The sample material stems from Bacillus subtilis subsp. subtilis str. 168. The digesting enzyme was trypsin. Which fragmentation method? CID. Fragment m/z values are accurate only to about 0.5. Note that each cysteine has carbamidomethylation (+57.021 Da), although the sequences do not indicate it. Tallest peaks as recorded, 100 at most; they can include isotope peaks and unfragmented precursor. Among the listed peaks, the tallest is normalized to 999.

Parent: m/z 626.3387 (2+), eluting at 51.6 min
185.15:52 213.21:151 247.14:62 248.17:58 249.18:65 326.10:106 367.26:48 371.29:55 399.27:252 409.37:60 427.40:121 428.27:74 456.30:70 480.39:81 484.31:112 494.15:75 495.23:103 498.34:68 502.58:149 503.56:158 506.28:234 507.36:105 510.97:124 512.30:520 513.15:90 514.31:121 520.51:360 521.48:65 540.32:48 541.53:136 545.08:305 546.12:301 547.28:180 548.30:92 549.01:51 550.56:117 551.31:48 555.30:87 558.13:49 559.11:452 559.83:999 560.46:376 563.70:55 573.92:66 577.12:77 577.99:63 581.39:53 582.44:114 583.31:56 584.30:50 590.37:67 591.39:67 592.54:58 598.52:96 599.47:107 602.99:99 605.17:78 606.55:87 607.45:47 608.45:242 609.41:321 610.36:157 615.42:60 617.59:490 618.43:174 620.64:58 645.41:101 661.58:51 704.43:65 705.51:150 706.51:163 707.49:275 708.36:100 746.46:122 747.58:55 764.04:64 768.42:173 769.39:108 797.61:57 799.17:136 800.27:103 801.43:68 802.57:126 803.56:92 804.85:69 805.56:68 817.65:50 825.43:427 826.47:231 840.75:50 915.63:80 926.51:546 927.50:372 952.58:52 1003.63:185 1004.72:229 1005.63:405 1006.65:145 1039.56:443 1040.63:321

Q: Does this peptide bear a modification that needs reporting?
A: No, there is none to report.

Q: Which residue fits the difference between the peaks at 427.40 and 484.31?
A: The step is 56.91; glycine (G) has residue mass 57.02 and matches it.

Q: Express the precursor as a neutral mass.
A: 1250.663 Da, the result of (m/z minus 1.00728) times 2.

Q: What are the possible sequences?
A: VLITGFDPFDK (90%)

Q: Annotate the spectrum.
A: 185.15 [a2] | 213.21 [b2] | 399.27 [a4] | 427.40 [b4] | 484.31 [b5] | 506.28 [y4] | 507.36 [y4 M+1] | 520.51 [y9²⁺] | 617.59 [precursor-H2O²⁺] | 746.46 [b7] | 747.58 [b7 M+1] | 768.42 [y6] | 769.39 [y6 M+1] | 825.43 [y7] | 826.47 [y7 M+1] | 926.51 [y8] | 927.50 [y8 M+1] | 1039.56 [y9] | 1040.63 [y9 M+1]

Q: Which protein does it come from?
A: Pyrrolidone-carboxylate peptidase (pcp, P28618), residues 5 to 15.

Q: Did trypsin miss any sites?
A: There are none.